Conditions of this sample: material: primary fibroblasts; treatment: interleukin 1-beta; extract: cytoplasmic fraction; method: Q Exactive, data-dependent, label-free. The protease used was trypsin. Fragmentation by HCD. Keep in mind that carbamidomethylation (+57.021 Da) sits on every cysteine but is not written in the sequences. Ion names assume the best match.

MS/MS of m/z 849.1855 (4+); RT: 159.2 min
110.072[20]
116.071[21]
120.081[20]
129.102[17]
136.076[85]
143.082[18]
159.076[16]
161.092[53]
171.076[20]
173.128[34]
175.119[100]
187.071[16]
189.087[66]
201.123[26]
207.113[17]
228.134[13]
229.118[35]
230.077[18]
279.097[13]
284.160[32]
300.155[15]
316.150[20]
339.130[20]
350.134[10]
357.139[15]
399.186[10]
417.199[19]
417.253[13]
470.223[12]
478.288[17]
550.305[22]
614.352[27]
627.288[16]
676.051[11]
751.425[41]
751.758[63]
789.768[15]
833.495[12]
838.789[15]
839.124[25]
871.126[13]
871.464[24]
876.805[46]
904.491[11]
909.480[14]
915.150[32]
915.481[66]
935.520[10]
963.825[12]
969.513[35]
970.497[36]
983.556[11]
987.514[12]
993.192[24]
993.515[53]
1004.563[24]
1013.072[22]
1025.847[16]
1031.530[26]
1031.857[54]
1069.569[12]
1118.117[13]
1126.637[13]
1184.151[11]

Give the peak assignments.
175.119,y1 +R
478.288,y3 +FR
833.495,y6 +LIE
417.253,y6²⁺
550.305,y8²⁺ +HE
614.352,y9²⁺ +K
1013.072,y16²⁺
1126.637,y18²⁺ +NI
751.425,y18³⁺
1184.151,y19²⁺ +D
789.768,y19³⁺
838.789,y20³⁺ +F
876.805,y21³⁺ +N
915.150,y22³⁺ +D
969.513,y23³⁺ +Y
993.192,y24³⁺ +A
1031.530,y25³⁺ +D
189.087,b2 +TS
417.199,b4 +ID
904.491,y14-NH3²⁺
1004.563,y16-NH3²⁺
1118.117,y18-NH3²⁺
171.076,b2-H2O
284.160,b3-H2O
399.186,b4-H2O
470.223,b5-H2O
161.092,a2
159.076,DA-CO internal
173.128,SI-CO internal
187.071,DA internal
201.123,SI internal
228.134,NI internal
229.118,ID internal
230.077,DN internal
279.097,YD internal
300.155,IDA internal
316.150,SID internal
350.134,DAY internal
110.072,imm(H)
120.081,imm(F)
136.076,imm(Y)
751.758,y18³⁺ isotope
839.124,y20³⁺ isotope
915.481,y22³⁺ isotope
1031.857,y25³⁺ isotope

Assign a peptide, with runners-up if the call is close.
TSIDAYDNFDNISLAQRLEKHELIEFRR
How sure: confident, 99%
Could also be: -

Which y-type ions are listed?
y1, y3, y6, y8, y9, y16, y18, y19, y20, y21, y22, y23, y24 and y25.

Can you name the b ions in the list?
b2 and b4.